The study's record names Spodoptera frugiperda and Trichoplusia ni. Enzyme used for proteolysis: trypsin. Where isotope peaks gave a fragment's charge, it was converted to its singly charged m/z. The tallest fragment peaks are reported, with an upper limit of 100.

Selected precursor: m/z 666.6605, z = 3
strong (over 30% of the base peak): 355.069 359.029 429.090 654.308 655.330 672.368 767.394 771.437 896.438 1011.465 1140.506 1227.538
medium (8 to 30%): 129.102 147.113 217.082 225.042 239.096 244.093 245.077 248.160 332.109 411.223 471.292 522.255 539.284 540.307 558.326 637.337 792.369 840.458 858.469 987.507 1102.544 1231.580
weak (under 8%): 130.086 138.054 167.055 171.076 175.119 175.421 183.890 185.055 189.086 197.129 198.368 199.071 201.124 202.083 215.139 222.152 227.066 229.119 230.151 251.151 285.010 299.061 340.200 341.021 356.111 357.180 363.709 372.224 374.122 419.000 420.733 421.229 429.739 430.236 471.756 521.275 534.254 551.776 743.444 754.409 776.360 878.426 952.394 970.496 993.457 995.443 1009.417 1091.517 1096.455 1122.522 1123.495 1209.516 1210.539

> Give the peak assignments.
147.113 = y1 +K | 248.160 = y2 +T | 411.223 = y3 +Y | 539.284 = y4 +Q | 654.308 = y5 +D | 767.394 = y6 +L | 896.438 = y7 +E | 1011.465 = y8 +D | 1140.506 = y9 +E | 1227.538 = y10 +S | 471.292 = b5 | 558.326 = b6 +S | 672.368 = b7 +N | 771.437 = b8 +V | 858.469 = b9 +S | 429.739 = b9²⁺ | 987.507 = b10 +E | 1102.544 = b11 +D | 551.776 = b11²⁺ | 1231.580 = b12 +E | 129.102 = y1-H2O | 130.086 = y1-NH3 | 230.151 = y2-H2O | 521.275 = y4-H2O | 522.255 = y4-NH3 | 878.426 = y7-H2O | 993.457 = y8-H2O | 340.200 = b4-H2O | 754.409 = b8-NH3 | 840.458 = b9-H2O | 420.733 = b9-H2O²⁺ | 421.229 = b9-NH3²⁺ | 743.444 = a8 | 189.086 = internal SE-CO | 197.129 = internal TL-H2O | 199.071 = internal SE-H2O | 201.124 = internal LS | 202.083 = internal SN | 215.139 = internal TL | 217.082 = internal SE | 227.066 = internal ED-H2O | 229.119 = internal LD | 244.093 = internal DQ | 245.077 = internal ED | 332.109 = internal SED | 356.111 = internal EDE-H2O | 357.180 = internal LDQ | 374.122 = internal EDE

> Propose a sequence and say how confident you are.
KAGTLSNVSEDELDQYTK 99%

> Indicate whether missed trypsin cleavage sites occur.
1 left uncut: after K1.

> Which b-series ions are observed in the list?
b5, b6, b7, b8, b9, b10, b11 and b12.

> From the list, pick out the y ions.
y1, y2, y3, y4, y5, y6, y7, y8, y9 and y10.